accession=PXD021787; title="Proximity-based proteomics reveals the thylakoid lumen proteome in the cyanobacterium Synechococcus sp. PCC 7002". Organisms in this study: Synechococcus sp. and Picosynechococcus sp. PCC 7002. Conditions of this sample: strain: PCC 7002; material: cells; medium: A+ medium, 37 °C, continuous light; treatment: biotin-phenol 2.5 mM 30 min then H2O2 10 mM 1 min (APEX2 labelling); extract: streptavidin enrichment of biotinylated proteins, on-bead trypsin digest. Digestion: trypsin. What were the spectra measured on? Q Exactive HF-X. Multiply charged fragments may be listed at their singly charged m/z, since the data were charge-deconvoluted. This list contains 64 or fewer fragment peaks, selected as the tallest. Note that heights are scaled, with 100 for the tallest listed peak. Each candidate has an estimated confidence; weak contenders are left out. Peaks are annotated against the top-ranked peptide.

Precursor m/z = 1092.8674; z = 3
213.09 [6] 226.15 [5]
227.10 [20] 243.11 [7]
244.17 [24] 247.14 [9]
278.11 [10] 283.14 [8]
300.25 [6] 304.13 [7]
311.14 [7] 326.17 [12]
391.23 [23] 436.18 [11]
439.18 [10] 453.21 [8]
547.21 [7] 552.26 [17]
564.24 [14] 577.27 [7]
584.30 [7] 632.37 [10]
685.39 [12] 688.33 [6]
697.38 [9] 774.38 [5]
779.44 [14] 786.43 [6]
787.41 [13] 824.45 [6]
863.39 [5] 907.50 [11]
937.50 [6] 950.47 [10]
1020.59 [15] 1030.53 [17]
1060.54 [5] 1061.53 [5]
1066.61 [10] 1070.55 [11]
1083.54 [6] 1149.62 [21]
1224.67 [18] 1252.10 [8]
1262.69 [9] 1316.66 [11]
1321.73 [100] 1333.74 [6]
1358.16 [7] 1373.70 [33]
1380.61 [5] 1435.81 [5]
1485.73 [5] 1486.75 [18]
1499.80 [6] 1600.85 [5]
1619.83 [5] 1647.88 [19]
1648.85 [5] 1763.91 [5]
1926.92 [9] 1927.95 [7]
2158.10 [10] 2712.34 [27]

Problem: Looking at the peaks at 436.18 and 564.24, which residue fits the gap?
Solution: Peak-to-peak difference 128.06; matches glutamine (Q), residue mass 128.06.

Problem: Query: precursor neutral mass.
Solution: That works out to 3275.580 Da: (m/z − 1.00728) × 3.

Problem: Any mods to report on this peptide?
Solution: No modifications to list.

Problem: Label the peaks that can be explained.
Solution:
244.17	y2
391.23	y3
1149.62	y10
1020.59	y9
564.24	b5
779.44	y7
326.17	int(LPD)
436.18	b4
907.50	y8
632.37	y6
1262.69	y11
1926.92	y18
1252.10	y23^2
304.13	b3-18
547.21	b5-17
577.27	int(PDQHV)
1333.74	y12
688.33	int(PLPDQH)
226.15	y2-18
1619.83	y15
774.38	b7
1763.91	y17

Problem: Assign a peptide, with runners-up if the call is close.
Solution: {"ASYNQPLPDQHVYGSGNDALEIQFGAIFPK": "99%"}

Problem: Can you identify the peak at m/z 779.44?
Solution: The ion observed at m/z 779.44 is y7. It represents the last 7 residues (FGAIFPK), charge 1+.

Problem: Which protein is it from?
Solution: Phycobiliprotein ApcE (apcE, O68973, Picosynechococcus sp.), residues 431 to 460.